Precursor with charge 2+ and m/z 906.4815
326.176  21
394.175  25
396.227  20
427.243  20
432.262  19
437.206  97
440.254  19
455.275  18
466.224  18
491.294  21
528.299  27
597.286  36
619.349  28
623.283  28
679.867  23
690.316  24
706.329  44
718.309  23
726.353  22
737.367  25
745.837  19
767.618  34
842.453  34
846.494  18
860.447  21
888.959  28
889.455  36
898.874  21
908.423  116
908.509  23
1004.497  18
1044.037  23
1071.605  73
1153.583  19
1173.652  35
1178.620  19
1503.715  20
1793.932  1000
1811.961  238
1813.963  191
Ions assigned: 619.349 y5 | 1071.605 y9 | 679.867 y11(2+) | 842.453 y14(2+) | 437.206 b4-NH3 | 623.283 b5-NH3 | 1811.961 p
Rank 1: QPLDWTPELLEQSKK [probable]
Modified residues: none
Mass error: +1.1 ppm
Share of listed intensity explained: 20%
Cleavages seen: 4 of 14
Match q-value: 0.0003
From protein: Cysteine--tRNA ligase (cysS, B8GZS3)
Organism: Caulobacter vibrioides

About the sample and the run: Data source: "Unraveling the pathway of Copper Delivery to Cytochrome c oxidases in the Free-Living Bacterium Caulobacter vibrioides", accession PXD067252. Source species: Caulobacter vibrioides NA1000. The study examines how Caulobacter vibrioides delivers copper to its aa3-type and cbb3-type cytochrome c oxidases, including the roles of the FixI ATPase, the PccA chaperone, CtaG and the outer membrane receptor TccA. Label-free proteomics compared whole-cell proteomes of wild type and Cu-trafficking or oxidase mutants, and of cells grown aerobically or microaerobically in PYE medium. Conditions of this sample: strain: NA1000; material: whole cells. Enzyme: trypsin. MS used: timsTOF Pro.